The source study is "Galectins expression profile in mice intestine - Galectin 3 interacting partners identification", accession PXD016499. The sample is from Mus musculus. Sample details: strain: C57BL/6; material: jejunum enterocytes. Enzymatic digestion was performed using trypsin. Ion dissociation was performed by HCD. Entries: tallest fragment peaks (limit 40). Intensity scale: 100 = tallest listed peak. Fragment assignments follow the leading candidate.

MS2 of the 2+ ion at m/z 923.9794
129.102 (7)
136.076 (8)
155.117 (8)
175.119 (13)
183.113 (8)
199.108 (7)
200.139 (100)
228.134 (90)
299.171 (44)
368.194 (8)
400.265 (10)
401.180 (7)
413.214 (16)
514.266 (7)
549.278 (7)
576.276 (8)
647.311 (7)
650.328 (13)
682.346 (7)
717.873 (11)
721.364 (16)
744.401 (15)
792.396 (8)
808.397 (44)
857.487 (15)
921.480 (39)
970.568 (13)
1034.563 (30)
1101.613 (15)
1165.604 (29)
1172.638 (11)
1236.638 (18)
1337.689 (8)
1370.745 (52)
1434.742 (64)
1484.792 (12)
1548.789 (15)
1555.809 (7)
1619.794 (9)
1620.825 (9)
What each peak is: 175.119 = y1+; 199.108 = int. PT; 200.139 = a2+; 228.134 = b2+; 299.171 = b3+; 413.214 = b4+; 514.266 = int. PTAML; 549.278 = y4+; 650.328 = y5+; 682.346 = b7+; 717.873 = y13++; 721.364 = y6+; 744.401 = y7-CH4SO+; 808.397 = y7+; 857.487 = y8-CH4SO+; 921.480 = y8+; 970.568 = y9-CH4SO+; 1034.563 = y9+; 1101.613 = y10-CH4SO+; 1165.604 = y10+; 1172.638 = y11-CH4SO+; 1236.638 = y11+; 1337.689 = y12+; 1370.745 = y13-CH4SO+; 1434.742 = y13+; 1484.792 = y14-CH4SO+; 1548.789 = y14+
Sequences that fit:
1. NIANPTAMLLSATNM(ox)LR (0.99)
Chemical formula: C77H135N23O25S2; Monoisotopic mass: 1845.9441 Da; Intensity explained: 87%; Bond coverage: 13 of 16; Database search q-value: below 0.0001; Organism: Mus musculus; Measured neutral mass: 1845.944 Da; Residues whose order the peaks leave open: N1-I2, N14-L16